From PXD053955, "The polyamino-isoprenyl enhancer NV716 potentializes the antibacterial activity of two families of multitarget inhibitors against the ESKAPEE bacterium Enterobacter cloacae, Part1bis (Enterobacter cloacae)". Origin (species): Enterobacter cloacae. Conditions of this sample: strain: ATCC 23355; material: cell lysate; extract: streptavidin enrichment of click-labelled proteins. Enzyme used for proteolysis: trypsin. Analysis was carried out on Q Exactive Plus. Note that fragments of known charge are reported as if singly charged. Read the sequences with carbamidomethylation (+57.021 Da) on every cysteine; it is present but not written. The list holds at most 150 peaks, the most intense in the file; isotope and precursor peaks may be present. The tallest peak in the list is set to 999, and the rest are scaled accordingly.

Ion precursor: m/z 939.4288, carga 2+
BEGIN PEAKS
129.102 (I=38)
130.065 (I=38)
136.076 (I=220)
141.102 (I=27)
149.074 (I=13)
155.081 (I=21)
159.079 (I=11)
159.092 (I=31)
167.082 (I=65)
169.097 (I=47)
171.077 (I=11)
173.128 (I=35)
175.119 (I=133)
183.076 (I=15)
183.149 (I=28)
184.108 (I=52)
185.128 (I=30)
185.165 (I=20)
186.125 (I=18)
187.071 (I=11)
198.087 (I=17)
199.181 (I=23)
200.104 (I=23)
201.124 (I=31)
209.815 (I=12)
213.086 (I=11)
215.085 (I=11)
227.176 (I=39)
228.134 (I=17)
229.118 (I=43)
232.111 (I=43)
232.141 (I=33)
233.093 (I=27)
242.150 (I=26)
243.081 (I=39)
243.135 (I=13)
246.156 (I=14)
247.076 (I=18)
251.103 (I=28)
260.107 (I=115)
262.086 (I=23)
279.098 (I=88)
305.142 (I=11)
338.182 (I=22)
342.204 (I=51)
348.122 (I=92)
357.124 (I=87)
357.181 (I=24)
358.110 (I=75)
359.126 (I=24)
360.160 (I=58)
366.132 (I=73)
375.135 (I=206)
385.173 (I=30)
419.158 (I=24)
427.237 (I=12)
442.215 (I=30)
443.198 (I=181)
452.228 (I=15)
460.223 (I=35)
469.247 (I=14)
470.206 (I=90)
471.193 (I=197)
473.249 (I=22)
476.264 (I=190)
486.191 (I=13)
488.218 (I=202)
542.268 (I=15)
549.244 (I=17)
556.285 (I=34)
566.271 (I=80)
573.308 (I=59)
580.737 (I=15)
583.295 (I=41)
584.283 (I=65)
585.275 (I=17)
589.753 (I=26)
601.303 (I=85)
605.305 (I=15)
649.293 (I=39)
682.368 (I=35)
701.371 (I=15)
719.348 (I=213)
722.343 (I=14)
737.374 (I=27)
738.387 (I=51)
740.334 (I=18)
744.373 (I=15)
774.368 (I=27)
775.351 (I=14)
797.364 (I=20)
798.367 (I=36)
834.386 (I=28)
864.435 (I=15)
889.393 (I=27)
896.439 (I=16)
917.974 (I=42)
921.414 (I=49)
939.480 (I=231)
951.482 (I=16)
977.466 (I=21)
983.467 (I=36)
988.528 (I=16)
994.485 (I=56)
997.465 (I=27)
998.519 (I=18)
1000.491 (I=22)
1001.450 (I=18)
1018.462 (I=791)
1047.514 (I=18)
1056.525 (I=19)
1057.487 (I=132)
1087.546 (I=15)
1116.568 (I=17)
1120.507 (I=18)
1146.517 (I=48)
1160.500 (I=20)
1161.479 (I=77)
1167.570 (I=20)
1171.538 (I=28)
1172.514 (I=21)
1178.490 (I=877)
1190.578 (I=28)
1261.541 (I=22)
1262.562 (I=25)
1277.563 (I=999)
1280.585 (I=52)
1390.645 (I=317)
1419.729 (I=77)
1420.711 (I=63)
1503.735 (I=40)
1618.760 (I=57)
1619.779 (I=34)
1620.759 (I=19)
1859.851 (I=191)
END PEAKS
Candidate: QMDLIVCPSDNEPFGR (0.99)
Cleavages seen: 12 of 15
Organism: Enterobacter cloacae
Measured neutral mass: 1876.843 Da
Residues whose order the peaks leave open: Q1-M2, S9-D10, P13-F14
Fragment ions: 1277.563 y11, 1178.490 y10, 1018.462 y9, 1390.645 y12, 719.348 y6, 375.135 b3, 488.218 b4, 471.193 b4-NH3, 476.264 y4, 175.119 y1, 260.107 b2, 470.206 b4-H2O, 357.124 b3-H2O, 601.303 b5, 358.110 b3-NH3, 573.308 a5, 360.160 internal-MDL, 1618.760 y14, 342.204 internal-DLI, 921.414 y8, 232.111 a2, 229.118 internal-DL, 583.295 b5-H2O, 1503.735 y13, 243.081 b2-NH3, 227.176 internal-LI, 682.368 b6-H2O, 460.223 a4, 1619.779 y14 13C, 232.141 y2, 201.124 internal-DL-CO, 589.753 y10²⁺, 359.126 internal-DNE, 199.181 internal-LI-CO, 473.249 internal-MDLI, 1620.759 y14 13C2, 247.076 internal-MD, 605.305 y5